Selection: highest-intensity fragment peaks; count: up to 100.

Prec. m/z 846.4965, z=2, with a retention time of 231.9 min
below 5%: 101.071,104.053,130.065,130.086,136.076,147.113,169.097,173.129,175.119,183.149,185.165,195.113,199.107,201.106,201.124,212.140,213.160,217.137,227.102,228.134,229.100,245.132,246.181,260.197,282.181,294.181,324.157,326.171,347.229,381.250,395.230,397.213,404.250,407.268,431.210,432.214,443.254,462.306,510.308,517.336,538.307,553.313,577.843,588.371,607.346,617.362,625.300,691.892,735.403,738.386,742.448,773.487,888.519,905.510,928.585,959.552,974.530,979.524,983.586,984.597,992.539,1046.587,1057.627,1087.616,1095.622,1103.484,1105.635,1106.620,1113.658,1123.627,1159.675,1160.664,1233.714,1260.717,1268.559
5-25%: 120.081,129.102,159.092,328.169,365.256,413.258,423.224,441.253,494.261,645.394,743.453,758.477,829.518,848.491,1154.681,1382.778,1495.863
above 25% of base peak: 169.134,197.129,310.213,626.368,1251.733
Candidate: PVIMPPEVAIGALGSIK
Posterior probability: 0.99
Other contenders: none
Molecular formula: C78H134N18O21S; Matched intensity: 82%; Bond coverage: 15 of 16; Protein: Lipoamide acyltransferase component of branched-chain alpha-keto acid dehydrogenase complex, mitochondrial (DBT, P11182); Protein positions: 411-427; Measured neutral mass: 1690.978 Da
Peak labels:
m/z 104.053: immonium M
m/z 129.102: y1-H2O
m/z 130.086: y1-NH3
m/z 147.113: y1
m/z 169.134: a2
m/z 173.129: int(SI-CO)
m/z 185.165: int(VI-CO)
m/z 195.113: int(PP)
m/z 197.129: b2
m/z 199.107: int(PE-CO)
m/z 201.106: int(MP-CO)
m/z 201.124: int(SI)
m/z 213.160: int(VI)
m/z 217.137: int(IM-CO)
m/z 227.102: int(PE)
m/z 229.100: int(MP)
m/z 245.132: int(IM)
m/z 260.197: y2
m/z 310.213: b3
m/z 324.157: int(PPE)
m/z 326.171: int(PEV)
m/z 347.229: y3
m/z 404.250: y4
m/z 413.258: a4
m/z 423.224: int(PPEV)
m/z 441.253: b4
m/z 494.261: int(PPEVA)
m/z 510.308: a5
m/z 517.336: y5
m/z 538.307: b5
m/z 577.843: y12 2+
m/z 588.371: y6
m/z 607.346: int(PPEVAI)
m/z 617.362: y13-H2O 2+
m/z 626.368: y13 2+
m/z 645.394: y7
m/z 691.892: y14 2+
m/z 758.477: y8
m/z 829.518: y9
m/z 928.585: y10
m/z 1057.627: y11
m/z 1154.681: y12
m/z 1233.714: y13-H2O
m/z 1251.733: y13
m/z 1382.778: y14
m/z 1495.863: y15

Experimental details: Material from Homo sapiens was analysed. Digestion of the proteins employed trypsin. Fragmented by HCD.